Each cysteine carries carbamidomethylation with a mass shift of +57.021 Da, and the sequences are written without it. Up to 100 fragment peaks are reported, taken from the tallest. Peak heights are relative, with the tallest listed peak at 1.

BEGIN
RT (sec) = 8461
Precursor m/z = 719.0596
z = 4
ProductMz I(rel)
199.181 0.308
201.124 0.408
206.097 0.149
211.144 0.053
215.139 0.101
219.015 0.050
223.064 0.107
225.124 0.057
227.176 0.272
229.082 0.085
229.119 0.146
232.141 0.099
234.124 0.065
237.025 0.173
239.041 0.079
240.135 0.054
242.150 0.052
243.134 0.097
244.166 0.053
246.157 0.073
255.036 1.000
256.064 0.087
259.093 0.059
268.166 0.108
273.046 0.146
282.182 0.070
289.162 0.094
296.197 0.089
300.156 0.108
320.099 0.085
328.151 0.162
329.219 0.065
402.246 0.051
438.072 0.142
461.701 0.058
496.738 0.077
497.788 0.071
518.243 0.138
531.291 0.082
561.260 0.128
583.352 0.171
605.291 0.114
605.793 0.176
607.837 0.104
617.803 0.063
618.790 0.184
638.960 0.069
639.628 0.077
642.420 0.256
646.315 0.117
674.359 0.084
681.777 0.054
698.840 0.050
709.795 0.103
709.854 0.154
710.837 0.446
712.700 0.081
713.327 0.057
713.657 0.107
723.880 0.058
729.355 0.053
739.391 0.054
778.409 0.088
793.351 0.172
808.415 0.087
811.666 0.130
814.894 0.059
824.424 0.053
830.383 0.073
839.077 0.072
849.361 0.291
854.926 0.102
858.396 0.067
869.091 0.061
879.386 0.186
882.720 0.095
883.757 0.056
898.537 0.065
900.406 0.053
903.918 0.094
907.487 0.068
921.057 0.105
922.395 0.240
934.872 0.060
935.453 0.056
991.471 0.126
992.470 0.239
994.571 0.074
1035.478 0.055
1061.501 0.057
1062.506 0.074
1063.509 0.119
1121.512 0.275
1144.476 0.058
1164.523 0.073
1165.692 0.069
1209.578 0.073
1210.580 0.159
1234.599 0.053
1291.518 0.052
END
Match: [Acetyl]-ADVLDLHEAGGEDFAM[Oxidation]DEDGDESIHK (90%)
Formula: C119H177N31O50S
Monoisotopic mass: 2872.1981 Da
Explained intensity: 10%
Bond coverage: 9 of 25
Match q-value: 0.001
Neutral mass: 2872.209 Da
Fragment annotation:
m/z 229.08: b2
m/z 300.16: a3
m/z 328.15: b3
m/z 681.78: y12 2+
m/z 811.67: y22 3+
m/z 849.36: y23 3+
m/z 900.41: y8
m/z 935.45: b8
m/z 1063.51: b10
m/z 1144.48: y10
m/z 1291.52: y11

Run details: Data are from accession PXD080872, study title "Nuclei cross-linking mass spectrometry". The biological source of the sample is Homo sapiens. The sample: run type: fraction series; strain: HEK293; material: isolated nuclei; treatment: cross-linked with Azide-A-DSBSO; dose: 4 mM; extract: DBCO-enriched cross-linked peptides. Enzymatic digestion was performed using trypsin. Note that the data were acquired on Orbitrap Exploris 480 with HCD fragmentation.